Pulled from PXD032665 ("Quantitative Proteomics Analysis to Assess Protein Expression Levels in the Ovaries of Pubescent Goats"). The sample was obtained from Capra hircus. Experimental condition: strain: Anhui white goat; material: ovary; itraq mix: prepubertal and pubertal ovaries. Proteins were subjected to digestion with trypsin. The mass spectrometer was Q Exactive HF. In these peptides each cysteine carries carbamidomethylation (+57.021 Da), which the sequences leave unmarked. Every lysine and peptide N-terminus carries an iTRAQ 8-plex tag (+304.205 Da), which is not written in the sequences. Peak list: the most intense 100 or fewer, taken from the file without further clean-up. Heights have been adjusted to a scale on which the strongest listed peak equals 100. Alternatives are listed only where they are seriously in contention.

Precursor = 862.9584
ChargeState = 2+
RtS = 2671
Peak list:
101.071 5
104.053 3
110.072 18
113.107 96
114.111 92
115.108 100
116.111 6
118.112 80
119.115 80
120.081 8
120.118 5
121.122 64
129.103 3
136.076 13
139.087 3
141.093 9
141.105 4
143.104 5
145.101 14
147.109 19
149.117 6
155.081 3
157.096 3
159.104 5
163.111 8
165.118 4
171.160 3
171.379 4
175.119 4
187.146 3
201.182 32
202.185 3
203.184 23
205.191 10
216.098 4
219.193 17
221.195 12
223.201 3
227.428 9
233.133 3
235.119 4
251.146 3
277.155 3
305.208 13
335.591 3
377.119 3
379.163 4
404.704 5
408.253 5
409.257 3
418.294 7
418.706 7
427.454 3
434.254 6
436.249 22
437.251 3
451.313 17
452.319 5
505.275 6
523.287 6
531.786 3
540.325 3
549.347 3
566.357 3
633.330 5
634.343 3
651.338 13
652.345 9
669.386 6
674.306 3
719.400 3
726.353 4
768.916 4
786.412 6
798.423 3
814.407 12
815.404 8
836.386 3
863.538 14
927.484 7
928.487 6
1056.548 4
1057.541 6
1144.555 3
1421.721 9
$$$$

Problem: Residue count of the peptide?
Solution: It has 9 residues.

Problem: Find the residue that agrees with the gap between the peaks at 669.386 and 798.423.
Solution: The peaks are 129.037 apart, matching glutamate (E) with residue mass 129.043.

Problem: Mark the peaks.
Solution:
reporter	115.108
reporter	113.107
reporter	114.111
reporter	118.112
reporter	119.115
reporter	121.122
b1	436.249
y1	451.313
b3	651.338
imm. Y	136.076
whole tag	305.208
b4	814.407
b3 isotope	652.345
b4 isotope	815.404
b5	927.484
b5 isotope	928.487
a4	786.412
reporter	116.111
y3	669.386
y6-NH3	1057.541
b2	523.287
b2-H2O	505.275
y1 isotope	452.319
b3-H2O	633.330
a1	408.253
reporter	120.118
imm. Q	101.071
b6	1056.548
y4	798.423
b1 isotope	437.251
imm. M	104.053
a1 isotope	409.257

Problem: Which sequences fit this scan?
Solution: MSQYLESMK
Match probability: 99%

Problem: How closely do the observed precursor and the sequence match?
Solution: The m/z should be 862.9622 in theory, so the error is -4.4 ppm.

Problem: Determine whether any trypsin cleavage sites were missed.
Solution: There are none.

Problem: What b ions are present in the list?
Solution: b1, b2, b3, b4, b5 and b6.